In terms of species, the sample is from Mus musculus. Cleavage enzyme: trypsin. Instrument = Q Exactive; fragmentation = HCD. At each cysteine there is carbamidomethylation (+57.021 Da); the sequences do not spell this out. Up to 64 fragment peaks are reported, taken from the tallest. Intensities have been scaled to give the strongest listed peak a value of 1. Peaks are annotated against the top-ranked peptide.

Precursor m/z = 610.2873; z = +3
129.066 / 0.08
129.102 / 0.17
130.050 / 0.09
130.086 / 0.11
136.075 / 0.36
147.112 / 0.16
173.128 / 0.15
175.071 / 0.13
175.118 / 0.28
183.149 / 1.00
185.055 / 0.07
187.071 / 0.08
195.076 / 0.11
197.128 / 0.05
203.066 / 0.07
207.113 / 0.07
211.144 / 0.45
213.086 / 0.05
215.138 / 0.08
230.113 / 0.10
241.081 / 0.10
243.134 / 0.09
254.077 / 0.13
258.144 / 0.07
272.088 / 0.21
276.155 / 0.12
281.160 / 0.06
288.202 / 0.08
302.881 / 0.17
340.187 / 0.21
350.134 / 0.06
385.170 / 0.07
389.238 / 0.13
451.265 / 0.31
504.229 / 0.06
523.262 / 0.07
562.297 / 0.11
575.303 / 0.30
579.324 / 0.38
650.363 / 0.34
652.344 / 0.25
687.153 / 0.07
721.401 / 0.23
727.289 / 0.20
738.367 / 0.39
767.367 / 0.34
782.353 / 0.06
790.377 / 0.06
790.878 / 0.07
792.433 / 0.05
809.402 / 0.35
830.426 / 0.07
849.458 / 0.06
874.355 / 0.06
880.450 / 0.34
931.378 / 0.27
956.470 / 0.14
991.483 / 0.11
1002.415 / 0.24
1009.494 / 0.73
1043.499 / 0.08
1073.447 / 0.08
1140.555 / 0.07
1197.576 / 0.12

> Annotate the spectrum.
[(129.102, "y1-H2O"), (130.086, "y1-NH3"), (136.075, "Imm-Y"), (147.112, "y1"), (175.071, "a2"), (185.055, "b2-H2O"), (203.066, "b2"), (258.144, "y2-H2O"), (272.088, "b3-H2O"), (276.155, "y2"), (350.134, "int(YGE)"), (385.170, "b4-H2O"), (389.238, "y3"), (504.229, "b5"), (575.303, "y5"), (738.367, "y6"), (809.402, "y7"), (956.470, "y8"), (1043.499, "y9"), (1140.555, "y10"), (1197.576, "y11")]

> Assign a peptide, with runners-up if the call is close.
DSSITQGPSFAYGELEK
How sure: 0.90

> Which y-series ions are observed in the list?
y1, y2, y3, y5, y6, y7, y8, y9, y10 and y11.